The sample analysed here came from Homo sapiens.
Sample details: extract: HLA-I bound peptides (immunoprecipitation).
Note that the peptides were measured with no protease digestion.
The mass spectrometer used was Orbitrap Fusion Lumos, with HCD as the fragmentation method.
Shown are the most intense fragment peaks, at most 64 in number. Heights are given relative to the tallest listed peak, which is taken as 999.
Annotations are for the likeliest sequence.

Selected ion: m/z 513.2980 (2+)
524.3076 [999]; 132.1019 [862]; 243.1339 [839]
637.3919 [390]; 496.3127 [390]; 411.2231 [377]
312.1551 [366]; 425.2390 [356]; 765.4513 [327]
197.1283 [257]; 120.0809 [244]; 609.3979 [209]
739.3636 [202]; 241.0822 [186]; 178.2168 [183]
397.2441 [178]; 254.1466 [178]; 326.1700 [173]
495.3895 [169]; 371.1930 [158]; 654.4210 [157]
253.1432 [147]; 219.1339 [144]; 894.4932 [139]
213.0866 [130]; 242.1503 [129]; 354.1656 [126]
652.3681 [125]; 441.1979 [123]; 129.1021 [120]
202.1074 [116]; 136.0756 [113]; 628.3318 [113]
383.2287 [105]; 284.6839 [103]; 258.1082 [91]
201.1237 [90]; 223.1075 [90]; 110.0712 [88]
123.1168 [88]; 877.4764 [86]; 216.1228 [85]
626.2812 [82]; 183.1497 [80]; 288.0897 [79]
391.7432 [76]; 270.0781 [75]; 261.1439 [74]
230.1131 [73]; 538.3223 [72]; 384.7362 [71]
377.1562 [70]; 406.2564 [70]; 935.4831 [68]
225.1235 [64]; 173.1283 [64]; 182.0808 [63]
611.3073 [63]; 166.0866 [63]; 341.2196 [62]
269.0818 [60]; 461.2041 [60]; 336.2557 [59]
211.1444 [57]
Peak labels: 524.31 b_5 | 132.10 y_1 | 243.13 y_2-18 | 637.39 b_6 | 496.31 a_5 | 411.22 internal-PDVV | 312.16 internal-PDV | 425.24 b_4 | 765.45 b_7 | 609.40 a_6 | 397.24 a_4 | 326.17 b_3 | 371.19 y_3-18 | 894.49 b_8 | 213.09 internal-PD | 242.15 internal-LQ | 652.37 internal-PDVVLQ | 258.11 internal-QE | 183.15 a_2 | 261.14 y_2 | 230.11 internal-QE-28 | 341.22 internal-VLQ | 211.14 b_2
Best hit: LPDVVLQEL (90%); PLEAIQLEL (10%)
Molecular formula: C47H80N10O15
Theoretical neutral mass: 1024.5805 Da
Error: +1.0 ppm
Cleavages seen: 7 of 8
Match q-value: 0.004
Source protein: BLOC-2 complex member HPS3 (HPS3, Q969F9)
Species: Homo sapiens
Neutral mass: 1024.581 Da